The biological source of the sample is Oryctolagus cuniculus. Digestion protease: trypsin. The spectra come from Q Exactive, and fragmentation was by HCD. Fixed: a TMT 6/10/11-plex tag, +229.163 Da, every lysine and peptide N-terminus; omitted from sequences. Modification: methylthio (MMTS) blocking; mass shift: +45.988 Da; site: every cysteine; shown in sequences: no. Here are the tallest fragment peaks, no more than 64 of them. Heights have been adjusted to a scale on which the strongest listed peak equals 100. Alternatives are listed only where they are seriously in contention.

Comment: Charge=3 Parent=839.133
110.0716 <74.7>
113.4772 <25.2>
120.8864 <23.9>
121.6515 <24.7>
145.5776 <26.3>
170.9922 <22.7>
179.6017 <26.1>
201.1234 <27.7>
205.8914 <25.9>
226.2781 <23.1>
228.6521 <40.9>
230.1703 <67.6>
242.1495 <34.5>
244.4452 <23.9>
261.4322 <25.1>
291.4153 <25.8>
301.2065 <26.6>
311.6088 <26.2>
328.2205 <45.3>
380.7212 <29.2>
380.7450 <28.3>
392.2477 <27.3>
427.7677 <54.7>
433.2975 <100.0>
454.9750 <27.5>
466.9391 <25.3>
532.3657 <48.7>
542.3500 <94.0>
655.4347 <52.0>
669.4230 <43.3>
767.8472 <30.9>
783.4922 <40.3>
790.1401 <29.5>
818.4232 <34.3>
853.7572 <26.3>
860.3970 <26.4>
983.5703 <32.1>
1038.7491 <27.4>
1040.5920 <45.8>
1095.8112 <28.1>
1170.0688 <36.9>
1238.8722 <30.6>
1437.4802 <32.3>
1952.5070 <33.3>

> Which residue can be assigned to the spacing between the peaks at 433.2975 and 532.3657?
Peak-to-peak difference 99.0682; matches valine (V), residue mass 99.0684.

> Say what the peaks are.
433.2975 y(2) +GK | 532.3657 y(3) +V | 669.4230 y(4) +H | 818.4232 y(5) +C | 301.2065 b(1) +A | 542.3500 b(4) +VAA | 655.4347 b(5) +L | 783.4922 b(6) +Q | 983.5703 b(8) +AE | 1040.5920 b(9) +G | 242.1495 int. VAA | 110.0716 H immonium | 230.1703 cleaved tag

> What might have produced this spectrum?
AVAALQAEGLSVTGTVCHVGK (very strong, 99%)

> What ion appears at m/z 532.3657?
The peak at m/z 532.3657 belongs to y(3), i.e. the last 3 residues (VGK), charge 1+.

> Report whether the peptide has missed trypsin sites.
Missed cleavages: none.